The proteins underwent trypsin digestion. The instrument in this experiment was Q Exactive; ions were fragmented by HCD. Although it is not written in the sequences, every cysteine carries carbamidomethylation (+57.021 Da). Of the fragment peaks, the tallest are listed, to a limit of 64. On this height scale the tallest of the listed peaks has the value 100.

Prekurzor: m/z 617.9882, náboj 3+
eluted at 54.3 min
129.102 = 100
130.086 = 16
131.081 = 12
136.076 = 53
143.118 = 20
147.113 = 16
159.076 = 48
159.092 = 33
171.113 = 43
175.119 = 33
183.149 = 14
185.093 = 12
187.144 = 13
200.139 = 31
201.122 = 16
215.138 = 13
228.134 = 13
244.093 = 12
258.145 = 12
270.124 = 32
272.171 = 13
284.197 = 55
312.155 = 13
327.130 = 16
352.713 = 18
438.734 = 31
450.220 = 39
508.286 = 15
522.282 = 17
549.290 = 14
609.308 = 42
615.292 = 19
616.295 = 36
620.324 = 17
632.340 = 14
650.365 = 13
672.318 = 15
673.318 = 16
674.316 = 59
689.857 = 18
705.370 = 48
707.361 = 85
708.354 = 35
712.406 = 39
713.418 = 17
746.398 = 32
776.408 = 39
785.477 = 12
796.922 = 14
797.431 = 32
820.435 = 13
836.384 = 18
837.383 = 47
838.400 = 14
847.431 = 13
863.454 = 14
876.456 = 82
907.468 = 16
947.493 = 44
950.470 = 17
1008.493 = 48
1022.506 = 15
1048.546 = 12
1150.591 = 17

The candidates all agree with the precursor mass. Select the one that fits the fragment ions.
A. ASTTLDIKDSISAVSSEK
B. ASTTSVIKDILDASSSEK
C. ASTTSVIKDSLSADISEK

Answer: A

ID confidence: 99%
Fragment assignments: y1 147.113, y4 450.220, y5 549.290, y6 620.324, y7 707.361, y8 820.435, y9 907.468, y10 1022.506, y11 1150.591, y12++ 632.340, y13++ 689.857, y14++ 746.398, y15++ 796.922, y16++ 847.431, b2 159.076, y1-H2O 129.102, y1-NH3 130.086, y2-H2O 258.145, a2 131.081